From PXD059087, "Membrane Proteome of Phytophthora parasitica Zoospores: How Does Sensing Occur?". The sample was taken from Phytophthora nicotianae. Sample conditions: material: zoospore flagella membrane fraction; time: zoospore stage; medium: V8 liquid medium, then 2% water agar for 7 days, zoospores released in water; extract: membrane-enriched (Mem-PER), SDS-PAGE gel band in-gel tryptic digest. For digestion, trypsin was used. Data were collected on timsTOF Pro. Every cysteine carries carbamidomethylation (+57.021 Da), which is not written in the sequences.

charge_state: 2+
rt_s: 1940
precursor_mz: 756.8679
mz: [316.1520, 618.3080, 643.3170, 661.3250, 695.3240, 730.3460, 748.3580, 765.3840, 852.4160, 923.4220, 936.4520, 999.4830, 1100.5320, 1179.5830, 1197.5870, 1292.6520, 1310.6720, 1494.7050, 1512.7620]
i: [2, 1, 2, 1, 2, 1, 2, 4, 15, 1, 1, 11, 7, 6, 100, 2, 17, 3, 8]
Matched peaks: 316.1520 (b3), 618.3080 (y5), 643.3170 (b6-H2O), 661.3250 (b6), 730.3460 (b7-H2O), 748.3580 (b7), 765.3840 (y6), 852.4160 (y7), 999.4830 (y8), 1100.5320 (y9), 1179.5830 (y10-H2O), 1197.5870 (y10), 1292.6520 (y11-H2O), 1310.6720 (y11)
ID: SDLPTFSFDEVQK (very high)
Mods: none
Mass error: +4.5 ppm
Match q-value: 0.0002
Taxon: Phytophthora nicotianae
Measured neutral mass: 1511.721 Da